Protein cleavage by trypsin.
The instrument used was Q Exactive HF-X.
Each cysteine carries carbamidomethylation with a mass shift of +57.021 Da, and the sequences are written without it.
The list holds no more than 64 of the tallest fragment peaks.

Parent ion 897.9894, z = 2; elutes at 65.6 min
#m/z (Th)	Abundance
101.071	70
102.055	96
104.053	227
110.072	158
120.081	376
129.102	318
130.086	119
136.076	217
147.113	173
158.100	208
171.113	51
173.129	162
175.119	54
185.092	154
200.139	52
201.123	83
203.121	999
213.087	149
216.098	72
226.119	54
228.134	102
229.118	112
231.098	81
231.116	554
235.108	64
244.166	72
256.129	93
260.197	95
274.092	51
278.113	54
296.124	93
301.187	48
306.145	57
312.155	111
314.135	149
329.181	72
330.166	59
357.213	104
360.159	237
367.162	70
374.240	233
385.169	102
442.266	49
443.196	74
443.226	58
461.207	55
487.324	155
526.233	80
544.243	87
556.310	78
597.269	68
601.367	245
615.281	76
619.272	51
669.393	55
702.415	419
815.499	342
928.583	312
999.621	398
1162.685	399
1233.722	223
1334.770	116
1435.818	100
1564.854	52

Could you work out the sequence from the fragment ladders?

The 2+ precursor ion, m/z 897.9894, has neutral mass 1793.964 Da.

Here is the y series, read from the C-terminus and starting from water plus a proton (19.018):
y1 147.113: +128.095 = K
y2 260.197: +113.084 = L/I
y3 374.240: +114.043 = N
y4 487.324: +113.084 = L/I
y5 601.367: +114.043 = N
y6 702.415: +101.048 = T
y7 815.499: +113.084 = L/I
y8 928.583: +113.084 = L/I
y9 999.621: +71.038 = A
y10 1162.685: +163.064 = Y
y11 1233.722: +71.037 = A
y12 1334.770: +101.048 = T
y13 1435.818: +101.048 = T
y14 1564.854: +129.036 = E
The whole peptide (MH+) lies 230.12 above the last y ion, matching a gap (could be M + V, in either order)

b ions read from the N-terminal end; the starting point is a proton (1.007):
b2 231.116: +230.109 = a gap (could be E + T, or M + V, in either order)
b3 360.159: +129.043 = E
b4 461.207: +101.048 = T

That gives [gap 230.109]ETTAYALLTNLNLK; these steps do not settle the rest. L = Leu or Ile.

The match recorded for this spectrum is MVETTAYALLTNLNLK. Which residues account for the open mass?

230.109: MV, 230.109 by calculation
Its calculated mass is 1793.960 Da, and the precursor gives 1793.964.

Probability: 99%
Annotation: y1+ (147.113); y2+ (260.197); y3+ (374.240); y4+ (487.324); y5+ (601.367); y6+ (702.415); y7+ (815.499); y8+ (928.583); y9+ (999.621); y10+ (1162.685); y11+ (1233.722); y12+ (1334.770); y13+ (1435.818); y14+ (1564.854); b2+ (231.116); b3+ (360.159); b4+ (461.207); y1-H2O+ (129.102); y1-NH3+ (130.086); y3-NH3+ (357.213); b4-H2O+ (443.196); b5-H2O+ (544.243); b6-H2O+ (615.281); a2+ (203.121); internal NL-CO (200.139); internal VE-CO (201.123); internal ET-H2O (213.087); internal TN (216.098); internal NL (228.134); internal VE (229.118); internal ET (231.098); internal AY (235.108); internal AYA (306.145); internal VET-H2O (312.155); internal LTN (329.181); internal VET (330.166); internal LLTN (442.266); internal TNLN (443.226); immonium E (102.055); immonium M (104.053); immonium Y (136.076)